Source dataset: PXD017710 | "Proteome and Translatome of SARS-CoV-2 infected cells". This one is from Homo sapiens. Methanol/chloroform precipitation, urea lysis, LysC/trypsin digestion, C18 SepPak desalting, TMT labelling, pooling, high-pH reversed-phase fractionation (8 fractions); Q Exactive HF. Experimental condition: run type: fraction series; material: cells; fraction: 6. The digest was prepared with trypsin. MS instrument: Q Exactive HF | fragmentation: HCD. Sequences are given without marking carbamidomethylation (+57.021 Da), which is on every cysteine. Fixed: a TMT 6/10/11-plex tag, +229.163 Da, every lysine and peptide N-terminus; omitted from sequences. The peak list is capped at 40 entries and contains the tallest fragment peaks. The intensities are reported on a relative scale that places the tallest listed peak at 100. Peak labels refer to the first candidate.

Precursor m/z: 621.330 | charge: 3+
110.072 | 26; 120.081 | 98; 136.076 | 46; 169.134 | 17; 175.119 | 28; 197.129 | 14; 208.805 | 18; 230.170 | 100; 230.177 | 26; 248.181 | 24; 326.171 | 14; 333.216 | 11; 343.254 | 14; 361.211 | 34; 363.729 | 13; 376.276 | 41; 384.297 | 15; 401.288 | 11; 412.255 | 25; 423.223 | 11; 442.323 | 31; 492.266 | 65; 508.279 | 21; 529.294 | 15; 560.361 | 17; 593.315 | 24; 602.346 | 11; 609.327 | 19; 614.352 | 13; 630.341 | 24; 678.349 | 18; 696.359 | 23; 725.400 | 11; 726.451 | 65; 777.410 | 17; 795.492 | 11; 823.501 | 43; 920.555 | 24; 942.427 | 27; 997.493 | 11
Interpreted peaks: y1 (175.12), y3 (401.29), y6 (726.45), y6++ (363.73), y7 (823.50), y7++ (412.26), y8 (920.56), b1 (361.21), b2 (508.28), b3 (609.33), b4 (696.36), b6 (942.43), b4-H2O (678.35), a1 (333.22), internal PV-CO (169.13), internal PV (197.13), internal PVE (326.17), internal PPVE (423.22), imm(F) (120.08), cleaved tag (230.17)
ID: MFTSMDPPPVELIR
Confidence: near certain
Modifications: only the fixed ones
Explained intensity: 57%
Protein: Negative elongation factor C/D (NELFCD, Q8IXH7)
Taxon: Homo sapiens
Order not fixed by the main ion series: M5-D6, P9-E11